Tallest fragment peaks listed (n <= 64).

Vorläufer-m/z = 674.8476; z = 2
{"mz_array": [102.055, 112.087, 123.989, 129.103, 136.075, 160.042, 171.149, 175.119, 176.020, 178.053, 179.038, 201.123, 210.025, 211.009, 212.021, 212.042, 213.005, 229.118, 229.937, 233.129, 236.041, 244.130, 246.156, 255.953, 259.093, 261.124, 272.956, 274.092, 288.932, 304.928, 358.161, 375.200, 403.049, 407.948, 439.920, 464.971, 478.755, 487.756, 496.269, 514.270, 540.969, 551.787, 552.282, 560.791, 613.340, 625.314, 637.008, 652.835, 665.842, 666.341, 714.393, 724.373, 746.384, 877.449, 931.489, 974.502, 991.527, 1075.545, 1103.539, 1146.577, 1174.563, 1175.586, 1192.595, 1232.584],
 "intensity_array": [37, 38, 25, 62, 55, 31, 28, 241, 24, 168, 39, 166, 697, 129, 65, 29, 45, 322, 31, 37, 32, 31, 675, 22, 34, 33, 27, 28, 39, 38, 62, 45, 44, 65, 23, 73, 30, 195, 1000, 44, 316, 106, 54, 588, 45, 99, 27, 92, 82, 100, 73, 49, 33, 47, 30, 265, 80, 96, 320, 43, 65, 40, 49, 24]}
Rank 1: VEEPYTVREAR [confident, 99%]
Mods: none | Calculated monoisotopic mass: 1347.6783 Da | Precursor error: +1.8 ppm | Cleavages seen: 6 of 10 | Measured neutral mass: 1347.681 Da
Fragment assignments: 496.269 y8++, 246.156 y2, 560.791 y9++, 229.118 b2, 1103.539 b9, 974.502 b8, 175.119 y1, 487.756 b8++, 201.123 a2, 551.787 y9-H2O++, 666.341 parent-NH3++, 625.314 y10++, 1075.545 a9, 665.842 parent-H2O++, 991.527 y8, 714.393 y6-NH3, 1174.563 b10, 358.161 b3, 136.075 immonium Y, 552.282 b9++, 877.449 y7-NH3, 375.200 y3, 613.340 y5-NH3, 514.270 y4-NH3, 1146.577 a10, 112.087 immonium R-NH3, 102.055 immonium E, 233.129 internal PY-CO, 259.093 internal EE, 261.124 internal PY, 746.384 internal PYTVRE, 478.755 b8-H2O++, 1232.584 y10-NH3

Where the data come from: Species in the dataset: Homo sapiens and Mus musculus. The peptides come from proteins digested with trypsin. The instrument was Q Exactive.